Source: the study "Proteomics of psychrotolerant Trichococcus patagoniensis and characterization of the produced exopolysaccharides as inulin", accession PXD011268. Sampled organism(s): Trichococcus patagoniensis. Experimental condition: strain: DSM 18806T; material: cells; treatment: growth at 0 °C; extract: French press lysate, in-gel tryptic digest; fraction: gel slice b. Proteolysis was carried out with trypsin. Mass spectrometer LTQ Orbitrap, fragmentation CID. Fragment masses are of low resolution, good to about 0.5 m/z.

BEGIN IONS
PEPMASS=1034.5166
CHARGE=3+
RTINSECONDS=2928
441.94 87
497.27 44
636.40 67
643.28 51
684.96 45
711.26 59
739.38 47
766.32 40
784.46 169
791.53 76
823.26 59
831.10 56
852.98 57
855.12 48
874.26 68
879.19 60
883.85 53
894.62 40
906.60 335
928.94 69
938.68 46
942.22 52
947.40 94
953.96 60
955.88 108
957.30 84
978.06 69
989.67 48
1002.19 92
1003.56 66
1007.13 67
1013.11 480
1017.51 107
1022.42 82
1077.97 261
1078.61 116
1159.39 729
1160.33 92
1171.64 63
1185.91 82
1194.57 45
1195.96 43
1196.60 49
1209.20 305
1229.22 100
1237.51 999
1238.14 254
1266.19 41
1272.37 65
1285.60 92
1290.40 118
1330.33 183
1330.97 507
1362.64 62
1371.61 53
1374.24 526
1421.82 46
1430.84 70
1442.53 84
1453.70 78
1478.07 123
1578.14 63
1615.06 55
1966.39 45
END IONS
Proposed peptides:
1) GLALSWGVYPFVTEKPDSTDEM[+15.9949]MELAAK | 50%
2) GLALSWGVYPFVTEKPDSTDEMM[+15.9949]ELAAK | 40%
The peaks do not settle the modification site.
Protein: Pyruvate kinase (C8U37_10753, A0A2T5ILI6)
Protein positions: 409-436
Measured neutral mass: 3100.528 Da
Ion assignments (best match):
m/z 1237.51: y22^2
m/z 1159.39: y20^2
m/z 1374.24: y24^2
m/z 1330.97: y23^2
m/z 906.60: y16^2
m/z 1209.20: y21^2
m/z 1077.97: y19^2
m/z 784.46: b8
m/z 1478.07: b27^2
m/z 1290.40: b12
m/z 955.88: y17^2
m/z 947.40: b9
m/z 441.94: b5
m/z 1442.53: b26^2
m/z 791.53: y14^2
m/z 1430.84: y25^2
m/z 766.32: b8-H2O